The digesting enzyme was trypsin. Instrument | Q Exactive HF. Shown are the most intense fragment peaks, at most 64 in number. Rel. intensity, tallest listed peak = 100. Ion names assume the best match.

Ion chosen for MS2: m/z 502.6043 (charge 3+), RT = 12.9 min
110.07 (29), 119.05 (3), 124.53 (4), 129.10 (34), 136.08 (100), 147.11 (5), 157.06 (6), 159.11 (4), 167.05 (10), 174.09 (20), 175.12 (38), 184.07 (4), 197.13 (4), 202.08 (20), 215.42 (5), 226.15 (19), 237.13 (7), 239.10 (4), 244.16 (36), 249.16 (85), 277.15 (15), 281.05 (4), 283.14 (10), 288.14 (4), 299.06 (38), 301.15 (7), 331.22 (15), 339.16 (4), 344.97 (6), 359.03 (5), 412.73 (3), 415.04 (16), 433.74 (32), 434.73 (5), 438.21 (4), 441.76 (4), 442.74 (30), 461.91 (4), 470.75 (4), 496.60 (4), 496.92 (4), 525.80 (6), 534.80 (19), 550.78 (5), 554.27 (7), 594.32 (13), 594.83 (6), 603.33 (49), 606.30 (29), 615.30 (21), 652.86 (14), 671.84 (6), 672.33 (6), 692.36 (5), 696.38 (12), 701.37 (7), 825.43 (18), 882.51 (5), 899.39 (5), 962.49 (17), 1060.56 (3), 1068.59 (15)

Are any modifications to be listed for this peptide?
No, none to report.

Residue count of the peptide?
A total of 12 residues.

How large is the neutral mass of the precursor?
1504.791 Da, i.e. (m/z − 1.00728) × 3.

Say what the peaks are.
110.07 -> imm H | 129.10 -> y1-H2O | 147.11 -> y1 | 174.09 -> a2 | 184.07 -> b2-H2O | 202.08 -> b2 | 226.15 -> y2-H2O | 244.16 -> y2 | 283.14 -> b3-H2O | 301.15 -> b3 | 438.21 -> b4 | 441.76 -> y7^2+ | 496.60 -> precursor-H2O^3+ | 496.92 -> precursor-NH3^3+ | 525.80 -> y8-H2O^2+ | 534.80 -> y8^2+ | 594.32 -> y9-H2O^2+ | 603.33 -> y9^2+ | 652.86 -> y10^2+ | 671.84 -> b11-NH3^2+ | 696.38 -> y11^2+ | 882.51 -> y7 | 1068.59 -> y8

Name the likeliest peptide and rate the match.
NSVHWERPQKPK
Confidence: 0.99

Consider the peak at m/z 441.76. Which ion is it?
m/z 441.76: y7^2+, the last 7 residues (ERPQKPK), charge 2+.